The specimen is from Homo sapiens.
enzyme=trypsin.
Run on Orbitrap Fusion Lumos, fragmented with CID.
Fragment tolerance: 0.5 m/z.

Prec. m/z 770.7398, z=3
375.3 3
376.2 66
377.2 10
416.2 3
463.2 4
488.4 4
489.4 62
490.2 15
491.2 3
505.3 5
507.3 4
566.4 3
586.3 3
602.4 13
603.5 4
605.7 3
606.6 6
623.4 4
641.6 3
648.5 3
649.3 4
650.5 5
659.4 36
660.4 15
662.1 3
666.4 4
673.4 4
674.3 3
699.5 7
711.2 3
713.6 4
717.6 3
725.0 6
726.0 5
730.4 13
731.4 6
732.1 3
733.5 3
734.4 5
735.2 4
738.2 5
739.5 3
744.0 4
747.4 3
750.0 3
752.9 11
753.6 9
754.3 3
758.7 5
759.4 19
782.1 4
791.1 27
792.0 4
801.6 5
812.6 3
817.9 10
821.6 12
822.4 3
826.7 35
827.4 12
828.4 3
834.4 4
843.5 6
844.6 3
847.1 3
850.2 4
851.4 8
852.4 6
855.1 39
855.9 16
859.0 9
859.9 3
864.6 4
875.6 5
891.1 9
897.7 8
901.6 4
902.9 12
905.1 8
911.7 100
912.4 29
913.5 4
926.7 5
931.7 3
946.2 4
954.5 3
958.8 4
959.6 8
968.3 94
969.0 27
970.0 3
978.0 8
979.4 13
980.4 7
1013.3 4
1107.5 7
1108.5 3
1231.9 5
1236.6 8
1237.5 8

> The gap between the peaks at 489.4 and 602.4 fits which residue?
Delta = 113.0; match: leucine or isoleucine (L/I) (residue mass 113.1).

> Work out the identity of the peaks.
376.2 = y1; 489.4 = y2; 602.4 = y3; 659.4 = y4; 730.4 = y5; 843.5 = y6; 463.2 = b3; 738.2 = b5; 851.4 = b6; 979.4 = b7; 1107.5 = b8; 1236.6 = b9; 791.1 = b13++; 826.7 = b14++; 855.1 = b15++; 911.7 = b16++; 968.3 = b17++; 902.9 = b16-H2O++ or b16-NH3++; 377.2 = y1 iso1; 490.2 = y2 iso1; 603.5 = y3 iso1; 660.4 = y4 iso1; 731.4 = y5 iso1; 852.4 = b6 iso1; 980.4 = b7 iso1; 1108.5 = b8 iso1

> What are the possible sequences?
LWYC[+57.0215]DLQQESSGIAGILK[+229.1629]
ID confidence: 99%

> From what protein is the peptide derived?
Prolyl endopeptidase (PREP, P48147), residues 261 to 278.

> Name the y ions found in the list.
y1, y2, y3, y4, y5 and y6.